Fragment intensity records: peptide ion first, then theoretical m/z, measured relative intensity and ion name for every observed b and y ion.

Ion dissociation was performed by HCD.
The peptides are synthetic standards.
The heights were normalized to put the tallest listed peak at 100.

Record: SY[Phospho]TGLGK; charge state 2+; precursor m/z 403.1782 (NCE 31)
147.11	51	y_1
204.13	100	y_2
317.22	22	y_3
331.07	63	b_2
374.24	40	y_4
432.12	12	b_3
475.29	88	y_5
489.14	12	b_4
718.32	30	y_6

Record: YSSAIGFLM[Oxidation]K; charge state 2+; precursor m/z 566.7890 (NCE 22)
147.11	7	y_1
251.10	57	b_2
294.15	7	y_2
338.13	5	b_3
362.71	6	y_6^2
407.23	9	y_3
409.17	21	b_4
441.74	10	y_8^2
485.26	4	y_9^2
522.26	21	b_5
554.30	12	y_4
579.28	3	b_6
611.32	100	y_5
724.41	42	y_6
726.35	2	b_7
795.44	19	y_7
839.43	1	b_8
882.48	74	y_8
969.51	22	y_9
986.47	3	b_9

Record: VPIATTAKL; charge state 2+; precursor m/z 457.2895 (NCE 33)
132.10	9	y_1
197.13	33	b_2
260.20	32	y_2
310.21	5	b_3
331.23	12	y_3
381.25	5	b_4
407.76	100	y_8^2
432.28	12	y_4
482.30	1	b_5
533.33	21	y_5
604.37	78	y_6
654.38	1	b_7
717.45	34	y_7
814.50	18	y_8

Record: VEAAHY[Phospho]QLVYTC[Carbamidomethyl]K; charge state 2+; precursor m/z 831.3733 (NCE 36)
147.11	34	y_1
229.12	33	b_2
300.16	21	b_3
307.14	100	y_2
408.19	64	y_3
440.17	3	b_7^2
496.72	6	b_8^2
508.25	26	b_5
571.25	55	y_4
646.28	26	y_9^2
670.32	17	y_5
681.80	5	y_10^2
717.32	6	y_11^2
751.28	34	b_6
783.41	5	y_6
879.34	61	b_7
911.47	5	y_7
992.42	69	b_8
1091.49	47	b_9
1154.50	11	y_8
1254.56	5	b_10
1291.55	5	y_9

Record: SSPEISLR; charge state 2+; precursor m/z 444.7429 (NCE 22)
175.07	6	b_2
357.71	100	y_6^2
375.24	2	y_3
401.23	3	y_7^2
488.32	4	y_4
617.36	3	y_5
714.41	17	y_6

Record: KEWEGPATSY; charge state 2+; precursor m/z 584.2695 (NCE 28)
182.08	84	y_1
258.14	6	b_2
269.11	100	y_2
364.17	5	b_6^2
370.16	12	y_3
399.69	4	b_7^2
444.22	11	b_3
450.22	10	b_8^2
493.73	2	b_9^2
538.25	10	y_5
573.27	25	b_4
595.27	19	y_6
630.29	18	b_5
724.31	4	y_7
727.34	3	b_6
798.38	56	b_7
899.43	73	b_8
910.39	4	y_8
986.46	50	b_9

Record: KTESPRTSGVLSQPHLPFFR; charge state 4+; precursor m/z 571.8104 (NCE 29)
175.12	8	y_1
408.73	3	y_6^2
415.23	3	b_12^3
457.26	32	y_7^2
521.29	11	y_8^2
522.28	11	b_10^2
535.95	34	b_15^3
564.80	5	y_9^2
566.31	89	y_4
573.64	16	b_16^3
578.82	8	b_11^2
621.34	3	y_10^2
622.34	11	b_12^2
642.68	13	y_17^3
679.39	24	y_5
685.70	42	y_18^3
686.36	42	b_13^2
719.38	100	y_19^3
734.89	3	b_14^2
793.43	3	y_14^2
803.42	3	b_15^2
816.45	8	y_6
913.50	18	y_7

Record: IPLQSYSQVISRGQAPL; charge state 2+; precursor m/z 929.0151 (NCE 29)
211.14	36	b_2
229.15	100	y_2
300.19	25	y_3
324.23	12	b_3
452.29	29	b_4
539.32	12	b_5
641.37	10	y_6
686.88	7	b_12^2
702.38	8	b_6
728.40	50	y_7
767.40	7	y_14^2
779.42	24	b_14^2
814.94	86	b_15^2
841.49	35	y_8
863.47	8	b_16^2
872.47	62	y_16^2
917.47	8	b_8
940.56	30	y_9
1016.54	23	b_9
1068.62	15	y_10
1129.63	7	b_10
1155.65	51	y_11
1318.71	20	y_12
1405.74	45	y_13
1533.80	18	y_14
1557.84	11	b_14
1628.88	23	b_15
1646.89	14	y_15

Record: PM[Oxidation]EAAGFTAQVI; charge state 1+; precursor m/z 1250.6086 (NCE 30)
245.10	45	b_2
359.23	11	y_3
374.14	87	b_3
445.18	100	b_4
516.21	65	b_5
573.23	24	b_6
720.30	38	b_7
821.35	24	b_8
892.39	20	b_9
1020.45	44	b_10
1119.51	21	b_11

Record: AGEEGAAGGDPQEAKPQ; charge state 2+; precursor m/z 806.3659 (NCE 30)
129.07	13	b_2
147.08	10	y_1
244.13	100	y_2
258.11	29	b_3
372.22	33	y_3
387.15	14	b_4
443.26	22	y_4
444.17	9	b_5
515.21	24	b_6
572.30	14	y_5
586.25	21	b_7
797.42	97	y_7
815.32	24	b_10
912.44	8	y_8
969.46	21	y_9
1026.49	80	y_10
1097.52	63	y_11
1168.56	12	y_12
1225.58	24	y_13
1240.51	10	b_14